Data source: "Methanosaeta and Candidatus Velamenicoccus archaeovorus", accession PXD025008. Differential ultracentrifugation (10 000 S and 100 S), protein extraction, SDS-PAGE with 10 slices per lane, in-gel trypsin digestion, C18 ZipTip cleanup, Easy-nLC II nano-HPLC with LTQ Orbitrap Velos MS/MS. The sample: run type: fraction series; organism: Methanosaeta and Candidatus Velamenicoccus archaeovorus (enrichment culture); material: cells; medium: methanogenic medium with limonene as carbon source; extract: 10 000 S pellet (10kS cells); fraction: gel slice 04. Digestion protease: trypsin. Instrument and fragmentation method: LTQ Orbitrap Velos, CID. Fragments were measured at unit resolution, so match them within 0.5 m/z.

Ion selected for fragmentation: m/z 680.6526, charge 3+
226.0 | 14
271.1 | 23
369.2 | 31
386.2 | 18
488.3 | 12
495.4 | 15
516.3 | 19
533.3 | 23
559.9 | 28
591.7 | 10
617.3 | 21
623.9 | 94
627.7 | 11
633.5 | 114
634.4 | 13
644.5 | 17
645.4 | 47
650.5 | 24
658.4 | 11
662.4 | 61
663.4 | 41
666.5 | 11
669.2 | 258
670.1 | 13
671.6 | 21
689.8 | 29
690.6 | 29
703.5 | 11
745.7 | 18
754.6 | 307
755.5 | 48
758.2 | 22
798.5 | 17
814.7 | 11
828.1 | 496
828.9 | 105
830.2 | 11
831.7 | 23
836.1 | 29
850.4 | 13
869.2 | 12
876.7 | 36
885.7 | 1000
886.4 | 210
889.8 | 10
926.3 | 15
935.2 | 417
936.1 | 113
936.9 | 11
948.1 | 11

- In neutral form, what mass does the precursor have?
  Neutral mass: 2038.936 Da; formula: (m/z − 1.00728) × 3.

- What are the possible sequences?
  {"GNVDFEIFESASVFEGHR": 0.99}

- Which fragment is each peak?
  271.1,b3+
533.3,b5+
559.9,y10++
623.9,y16+++
633.5,y11++
662.4,b6+
754.6,y13++
828.1,y14++
831.7,y7+
885.7,y15++
935.2,y16++

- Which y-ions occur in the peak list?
  y7, y10, y11, y13, y14, y15 and y16.

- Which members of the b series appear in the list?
  b3, b5 and b6.

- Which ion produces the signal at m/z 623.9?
  m/z 623.9 is identified as y16+++, representing the last 16 residues (VDFEIFESASVFEGHR), charge 3+.